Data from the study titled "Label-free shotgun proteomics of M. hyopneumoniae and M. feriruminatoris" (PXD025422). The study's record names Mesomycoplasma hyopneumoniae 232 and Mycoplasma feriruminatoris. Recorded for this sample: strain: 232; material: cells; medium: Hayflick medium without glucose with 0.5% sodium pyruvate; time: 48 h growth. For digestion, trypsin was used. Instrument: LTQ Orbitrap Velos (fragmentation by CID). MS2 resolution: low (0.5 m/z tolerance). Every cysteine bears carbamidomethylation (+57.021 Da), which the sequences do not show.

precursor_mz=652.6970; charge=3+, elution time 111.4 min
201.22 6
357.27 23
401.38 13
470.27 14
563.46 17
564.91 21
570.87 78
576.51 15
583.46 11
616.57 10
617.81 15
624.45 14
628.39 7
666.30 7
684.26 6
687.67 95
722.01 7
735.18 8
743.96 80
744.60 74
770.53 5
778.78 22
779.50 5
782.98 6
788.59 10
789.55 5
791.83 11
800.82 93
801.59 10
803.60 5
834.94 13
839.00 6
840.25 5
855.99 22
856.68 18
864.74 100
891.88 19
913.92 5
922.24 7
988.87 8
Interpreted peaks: 401.38 y3, 788.59 y6, 563.46 y9^2, 687.67 y11^2, 743.96 y12^2, 800.82 y13^2, 864.74 y14^2, 357.27 b3, 470.27 b4, 583.46 b5, 722.01 b12^2, 778.78 b13^2, 834.94 b14^2, 891.88 b15^2, 770.53 y6-H2O, 735.18 y12-H2O^2, 803.60 a7, 789.55 y6 13C
Peptide matches:
* DIQILTFHSLCNLILR [99%]
PTMs: only the fixed ones | Elemental formula: C88H146N24O24S | Calculated mass: 1955.0663 Da | Precursor mass error: +1.5 ppm | Bond coverage: 10 of 15 | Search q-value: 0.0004 | Organism: Mesomycoplasma hyopneumoniae